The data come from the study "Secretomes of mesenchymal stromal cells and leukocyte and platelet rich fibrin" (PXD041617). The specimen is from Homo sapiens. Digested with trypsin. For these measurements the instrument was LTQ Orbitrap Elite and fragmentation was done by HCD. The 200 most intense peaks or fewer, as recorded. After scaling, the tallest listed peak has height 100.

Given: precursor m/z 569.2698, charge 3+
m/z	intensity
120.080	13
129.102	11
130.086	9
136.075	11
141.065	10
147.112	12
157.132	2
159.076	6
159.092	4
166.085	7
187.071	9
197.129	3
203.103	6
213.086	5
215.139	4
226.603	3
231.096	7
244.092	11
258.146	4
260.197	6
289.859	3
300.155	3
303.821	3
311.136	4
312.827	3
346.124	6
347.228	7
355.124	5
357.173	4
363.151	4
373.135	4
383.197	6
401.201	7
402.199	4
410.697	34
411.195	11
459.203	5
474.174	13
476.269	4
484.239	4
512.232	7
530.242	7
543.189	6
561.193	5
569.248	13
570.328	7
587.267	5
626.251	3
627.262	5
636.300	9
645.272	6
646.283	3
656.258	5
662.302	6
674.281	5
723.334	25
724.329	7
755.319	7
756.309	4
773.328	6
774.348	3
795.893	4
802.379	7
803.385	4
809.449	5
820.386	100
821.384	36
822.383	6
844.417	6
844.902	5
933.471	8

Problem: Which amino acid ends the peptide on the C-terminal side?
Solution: The residue is lysine (K).

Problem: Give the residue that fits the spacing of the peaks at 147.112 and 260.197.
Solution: The peaks are 113.085 apart, matching leucine or isoleucine (L/I) with residue mass 113.084.

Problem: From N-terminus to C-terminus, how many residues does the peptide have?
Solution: It contains 15 residues.

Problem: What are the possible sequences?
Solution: {"ADLTEDQLPSC(cam)ESLK": "99%"}

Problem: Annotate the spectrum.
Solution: 147.11 is y1, 260.20 is y2, 347.23 is y3, 476.27 is y4, 636.30 is y5, 723.33 is y6, 820.39 is y7, 410.70 is y7^2+, 933.47 is y8, 187.07 is b2, 300.16 is b3, 401.20 is b4, 530.24 is b5, 645.27 is b6, 773.33 is b7, 129.10 is y1-18, 130.09 is y1-17, 802.38 is y7-18, 383.20 is b4-18, 512.23 is b5-18, 627.26 is b6-18, 755.32 is b7-18, 756.31 is b7-17, 159.08 is a2, 197.13 is int LT-18, 203.10 is int TE-28, 213.09 is int TE-18, 215.14 is int LT, 231.10 is int TE, 244.09 is int DQ, 346.12 is int TED, 355.12 is int EDQ-18, 357.17 is int DQL, 373.14 is int EDQ, 561.19 is int PSC(cam)ES, 674.28 is int PSC(cam)ESL, 411.20 is y7^2+ isotope, 803.39 is y7-18 isotope, 821.38 is y7 isotope, 822.38 is y7 2nd isotope

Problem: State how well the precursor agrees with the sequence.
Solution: The m/z calculates to 569.2698, so the error is 0.0 ppm.

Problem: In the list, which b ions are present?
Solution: b2, b3, b4, b5, b6 and b7.

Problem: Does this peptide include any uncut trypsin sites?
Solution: No.